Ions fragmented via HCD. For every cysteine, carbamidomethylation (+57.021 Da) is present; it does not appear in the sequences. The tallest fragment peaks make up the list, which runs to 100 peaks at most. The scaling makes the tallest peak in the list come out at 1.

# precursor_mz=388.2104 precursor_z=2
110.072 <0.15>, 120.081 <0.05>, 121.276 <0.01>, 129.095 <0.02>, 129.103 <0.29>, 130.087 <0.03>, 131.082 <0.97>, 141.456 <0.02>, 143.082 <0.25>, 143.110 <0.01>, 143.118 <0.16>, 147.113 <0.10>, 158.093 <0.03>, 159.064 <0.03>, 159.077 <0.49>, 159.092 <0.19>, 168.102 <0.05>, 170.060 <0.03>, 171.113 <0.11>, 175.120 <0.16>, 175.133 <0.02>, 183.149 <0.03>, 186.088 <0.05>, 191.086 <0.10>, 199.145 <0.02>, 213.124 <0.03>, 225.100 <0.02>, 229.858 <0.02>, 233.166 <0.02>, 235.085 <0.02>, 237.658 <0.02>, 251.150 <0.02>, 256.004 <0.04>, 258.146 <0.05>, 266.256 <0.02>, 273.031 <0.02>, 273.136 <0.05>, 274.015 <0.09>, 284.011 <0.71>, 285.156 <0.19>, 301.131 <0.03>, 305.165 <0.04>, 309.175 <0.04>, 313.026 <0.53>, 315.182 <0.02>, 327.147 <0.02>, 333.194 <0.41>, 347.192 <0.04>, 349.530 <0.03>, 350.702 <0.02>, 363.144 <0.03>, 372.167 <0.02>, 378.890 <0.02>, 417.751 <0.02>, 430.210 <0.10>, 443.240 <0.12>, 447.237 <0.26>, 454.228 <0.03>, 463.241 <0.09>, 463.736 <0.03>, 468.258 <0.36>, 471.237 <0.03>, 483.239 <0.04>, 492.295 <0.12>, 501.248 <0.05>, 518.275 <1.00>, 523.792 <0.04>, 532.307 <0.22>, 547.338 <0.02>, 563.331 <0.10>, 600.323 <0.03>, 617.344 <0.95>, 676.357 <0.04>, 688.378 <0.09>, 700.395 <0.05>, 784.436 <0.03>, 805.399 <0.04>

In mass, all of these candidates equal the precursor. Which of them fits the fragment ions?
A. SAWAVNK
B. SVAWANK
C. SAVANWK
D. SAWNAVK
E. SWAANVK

SAVANWK, listed as C. Matching b and y ions: 5 for A, 4 for B, 9 for C, 5 for D and 2 for E.

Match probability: 0.99
Marked peaks: 518.28 is y4, 131.08 is a2, 617.34 is y5, 159.08 is b2, 333.19 is y2, 129.10 is y1-H2O, 447.24 is y3, 159.09 is immonium W, 285.16 is internal VAN, 143.12 is internal AV-CO, 171.11 is internal AV, 430.21 is y3-NH3, 147.11 is y1, 688.38 is y6, 258.15 is b3, 273.14 is internal NW-CO, 501.25 is y4-NH3, 186.09 is internal AN, 309.18 is y5²⁺, 301.13 is internal NW, 471.24 is internal VANW, 600.32 is y5-NH3, 158.09 is internal AN-CO, 130.09 is y1-NH3, 315.18 is y2-H2O, 372.17 is internal ANW